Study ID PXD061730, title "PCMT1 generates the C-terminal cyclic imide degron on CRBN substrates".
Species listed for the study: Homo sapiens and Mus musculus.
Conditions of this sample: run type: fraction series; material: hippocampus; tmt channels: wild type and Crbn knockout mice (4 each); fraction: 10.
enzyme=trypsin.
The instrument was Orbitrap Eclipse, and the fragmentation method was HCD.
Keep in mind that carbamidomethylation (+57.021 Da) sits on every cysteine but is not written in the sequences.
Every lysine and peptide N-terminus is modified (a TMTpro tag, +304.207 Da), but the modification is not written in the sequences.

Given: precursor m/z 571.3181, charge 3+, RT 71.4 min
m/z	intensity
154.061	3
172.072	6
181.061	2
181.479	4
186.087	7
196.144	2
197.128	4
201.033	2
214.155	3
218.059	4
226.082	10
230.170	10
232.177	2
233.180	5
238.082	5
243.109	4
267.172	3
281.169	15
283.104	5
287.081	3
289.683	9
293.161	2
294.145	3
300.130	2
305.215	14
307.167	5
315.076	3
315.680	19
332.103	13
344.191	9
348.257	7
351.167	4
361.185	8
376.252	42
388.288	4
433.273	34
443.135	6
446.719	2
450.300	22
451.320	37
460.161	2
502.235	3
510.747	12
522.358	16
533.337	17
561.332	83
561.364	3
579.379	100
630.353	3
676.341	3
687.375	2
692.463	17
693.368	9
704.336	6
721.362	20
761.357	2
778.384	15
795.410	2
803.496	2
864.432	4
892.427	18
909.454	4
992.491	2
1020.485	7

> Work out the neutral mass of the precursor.
1710.932 Da, i.e. (m/z − 1.00728) × 3.

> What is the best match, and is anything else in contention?
AGQCGNQIGAK (almost certain, 99%)

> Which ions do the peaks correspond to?
  172.072 internal GN
  186.087 internal GQ
  218.059 internal CG
  243.109 internal NQ
  300.130 internal GNQ
  305.215 cleaved tag
  332.103 internal CGN
  348.257 a(1)
  376.252 b(1)
  433.273 b(2)
  451.320 y(1)
  460.161 internal QCGN
  522.358 y(2)
  533.337 a(3)
  561.332 b(3)
  561.364 y(3)-H2O
  579.379 y(3)
  692.463 y(4)
  693.368 a(4)
  704.336 b(4)-NH3
  721.362 b(4)
  761.357 b(5)-NH3
  778.384 b(5)
  803.496 y(5)-NH3
  864.432 a(6)
  892.427 b(6)
  992.491 a(7)
  1020.485 b(7)

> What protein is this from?
Tubulin beta-3 chain (TUBB3, Q13509, Homo sapiens), residues 9 to 19 (shared; other genes: 6).

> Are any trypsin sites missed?
No.

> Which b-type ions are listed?
b1, b2, b3, b4, b5, b6 and b7.

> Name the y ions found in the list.
y1, y2, y3 and y4.